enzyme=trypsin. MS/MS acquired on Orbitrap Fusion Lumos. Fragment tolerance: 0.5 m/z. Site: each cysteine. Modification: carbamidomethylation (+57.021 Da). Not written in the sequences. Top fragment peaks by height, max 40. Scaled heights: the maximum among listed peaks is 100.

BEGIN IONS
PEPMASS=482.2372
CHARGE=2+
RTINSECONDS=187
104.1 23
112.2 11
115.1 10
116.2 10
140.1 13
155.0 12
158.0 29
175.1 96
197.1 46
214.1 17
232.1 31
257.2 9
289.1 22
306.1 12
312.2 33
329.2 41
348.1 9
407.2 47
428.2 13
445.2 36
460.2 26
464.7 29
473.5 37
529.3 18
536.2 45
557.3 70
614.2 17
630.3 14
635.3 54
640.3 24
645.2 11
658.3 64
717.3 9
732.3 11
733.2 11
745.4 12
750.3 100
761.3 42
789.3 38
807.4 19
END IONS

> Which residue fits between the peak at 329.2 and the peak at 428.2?
Spacing 99.0 -> valine (V), residue mass 99.1.

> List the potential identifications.
GRDVETMR
Assignment confidence: 0.99
Alternative assignments: nothing close

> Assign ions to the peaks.
104.1 imm M, 158.0 y(1)-NH3, 175.1 y(1), 197.1 b(2)-NH3, 214.1 b(2), 289.1 y(2)-NH3, 306.1 y(2), 312.2 b(3)-NH3, 329.2 b(3), 407.2 y(3), 428.2 b(4), 473.5 precursor-H2O²⁺, 536.2 y(4), 557.3 b(5), 630.3 a(6), 635.3 y(5), 640.3 b(6)-H2O, 658.3 b(6), 732.3 y(6)-H2O, 750.3 y(6), 789.3 b(7)

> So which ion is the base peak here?
Ion: y(6). m/z: 750.3. Corresponds to the last 6 residues (DVETMR), charge 1+.

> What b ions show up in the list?
b2, b3, b4, b5, b6 and b7.